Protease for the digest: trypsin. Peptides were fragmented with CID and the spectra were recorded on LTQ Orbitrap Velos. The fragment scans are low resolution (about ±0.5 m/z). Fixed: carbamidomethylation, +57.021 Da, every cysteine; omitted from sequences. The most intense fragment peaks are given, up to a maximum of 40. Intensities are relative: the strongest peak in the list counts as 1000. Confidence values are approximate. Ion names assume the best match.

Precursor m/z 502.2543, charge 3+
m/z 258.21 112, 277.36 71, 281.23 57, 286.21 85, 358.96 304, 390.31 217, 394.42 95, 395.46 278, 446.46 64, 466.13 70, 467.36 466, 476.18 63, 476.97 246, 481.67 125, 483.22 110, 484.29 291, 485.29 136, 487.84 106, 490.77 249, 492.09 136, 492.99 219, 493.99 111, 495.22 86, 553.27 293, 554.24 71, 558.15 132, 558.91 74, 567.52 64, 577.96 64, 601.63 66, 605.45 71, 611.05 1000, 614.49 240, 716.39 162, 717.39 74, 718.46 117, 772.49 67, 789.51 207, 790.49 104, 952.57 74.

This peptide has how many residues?
Number of residues: 12.

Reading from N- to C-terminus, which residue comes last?
R = arginine.

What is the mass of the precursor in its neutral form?
Result 1503.741 Da; calc: (m/z − 1.00728) × 3.

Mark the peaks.
358.96 y5²⁺; 553.27 y4; 395.46 b7²⁺; 476.97 b8²⁺; 614.49 y10²⁺; 390.31 y3; 789.51 b7; 716.39 y5; 558.15 y9²⁺ or b9²⁺; 718.46 b6; 790.49 b7 isotope; 394.42 y6²⁺; 286.21 y2-NH3; 952.57 b8; 717.39 y5 isotope; 605.45 b5; 277.36 y4²⁺; 554.24 y4 isotope; 772.49 b7-NH3

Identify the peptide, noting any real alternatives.
NYLVDIAYYSQR (confident)

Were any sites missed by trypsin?
The peptide contains none.

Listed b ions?
b5, b6, b7 and b8.

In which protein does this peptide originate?
60S ribosomal protein L18a (LINF_320014400, A0A6L0XMX3), residues 75 to 86.

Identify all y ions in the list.
y3, y4, y5, y6 and y10.